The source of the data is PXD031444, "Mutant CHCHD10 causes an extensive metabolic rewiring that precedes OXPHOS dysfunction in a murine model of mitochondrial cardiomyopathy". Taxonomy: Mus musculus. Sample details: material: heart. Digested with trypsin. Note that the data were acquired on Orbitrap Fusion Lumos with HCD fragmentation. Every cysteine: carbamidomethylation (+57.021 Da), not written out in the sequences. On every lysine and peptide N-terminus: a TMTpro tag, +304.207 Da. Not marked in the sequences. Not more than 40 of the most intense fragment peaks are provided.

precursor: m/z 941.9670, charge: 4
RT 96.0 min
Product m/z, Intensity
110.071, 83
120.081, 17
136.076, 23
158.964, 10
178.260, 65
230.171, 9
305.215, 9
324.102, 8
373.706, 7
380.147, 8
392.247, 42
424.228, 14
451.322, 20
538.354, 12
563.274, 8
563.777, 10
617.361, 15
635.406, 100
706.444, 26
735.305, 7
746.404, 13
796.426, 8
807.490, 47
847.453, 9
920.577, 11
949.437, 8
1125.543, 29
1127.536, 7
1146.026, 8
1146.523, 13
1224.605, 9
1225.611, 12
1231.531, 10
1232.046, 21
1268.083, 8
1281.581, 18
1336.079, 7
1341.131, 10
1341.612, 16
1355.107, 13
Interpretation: SPQETYDVYCYVDHLDGDVFHITAPSK - 99%
Molecular formula: C157[13C]14H252N36[15N]4O53S
Monoisotopic mass: 3763.8325 Da
Precursor mass error: +1.7 ppm
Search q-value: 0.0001
Observed mass: 3763.839 Da
Peak assignments: y1+ = 451.322, y2+ = 538.354, y3+ = 635.406, y4+ = 706.444, y5+ = 807.490, y6+ = 920.577, b1+ = 392.247, b3+ = 617.361, b4+ = 746.404, b5+ = 847.453, b7+ = 1125.543, b8+ = 1224.605, YC internal = 324.102, TYD internal = 380.147, imm(H) = 110.071, imm(F) = 120.081, imm(Y) = 136.076, whole tag = 305.215, b8+ isotope = 1225.611